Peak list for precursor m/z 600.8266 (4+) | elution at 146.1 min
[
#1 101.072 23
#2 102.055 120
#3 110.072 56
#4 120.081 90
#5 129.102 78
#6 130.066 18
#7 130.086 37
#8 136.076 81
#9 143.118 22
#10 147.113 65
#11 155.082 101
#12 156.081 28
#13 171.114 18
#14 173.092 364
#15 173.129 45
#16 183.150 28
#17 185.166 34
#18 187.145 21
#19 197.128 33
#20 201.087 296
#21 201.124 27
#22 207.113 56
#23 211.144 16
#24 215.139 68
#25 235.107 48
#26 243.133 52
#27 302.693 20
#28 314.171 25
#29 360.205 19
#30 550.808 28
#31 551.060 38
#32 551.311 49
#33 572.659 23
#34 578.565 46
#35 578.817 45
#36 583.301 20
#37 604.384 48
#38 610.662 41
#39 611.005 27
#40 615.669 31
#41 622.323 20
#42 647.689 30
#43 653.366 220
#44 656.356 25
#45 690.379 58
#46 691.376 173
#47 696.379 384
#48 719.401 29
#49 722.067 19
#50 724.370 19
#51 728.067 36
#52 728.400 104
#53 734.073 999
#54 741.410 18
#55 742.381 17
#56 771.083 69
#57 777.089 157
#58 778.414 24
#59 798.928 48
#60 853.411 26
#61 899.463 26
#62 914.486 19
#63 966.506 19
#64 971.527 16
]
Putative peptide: AELELELGRIRSNAEDTLRSK
ID confidence: almost certain, 99%
Could also be: n/a
Molecular formula: C100H174N32O36
Calculated mass: 2399.2769 Da
Precursor error: +0.2 ppm
Share of listed intensity explained: 68%
Protein match: Plectin (PLEC, Q15149)
Location: 2079-2099
Organism: Homo sapiens
Neutral mass: 2399.277 Da
Order not shown by the fragments: L7-N13, A14-E15, T17-S20
Peak labels: 734.073 [y19^3]; 696.379 [y18^3]; 173.092 [a2]; 201.087 [b2]; 653.366 [y17^3]; 777.089 [y20^3]; 102.055 [E immonium]; 129.102 [y1-18]; 215.139 [int TL]; 147.113 [y1]; 243.133 [int EL]; 551.311 [y19^4 13C2]; 604.384 [y5]; 551.060 [y19^4 13C]; 130.086 [y1-17]; 197.128 [int TL-18]; 615.669 [y16^3]; 719.401 [y6]; 550.808 [y19^4]; 314.171 [b3]; 572.659 [y15^3]; 143.118 [int LG-28]; 187.145 [int TL-28]; 302.693 [y5^2]; 914.486 [y16-17^2]; 360.205 [y6^2]; 171.114 [int LG]; 741.410 [b13^2]

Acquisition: Source organism: Homo sapiens. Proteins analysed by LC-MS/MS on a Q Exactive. The sample: method: Q Exactive, LC-MS/MS. Proteins were digested with trypsin. Spectra were acquired by HCD fragmentation.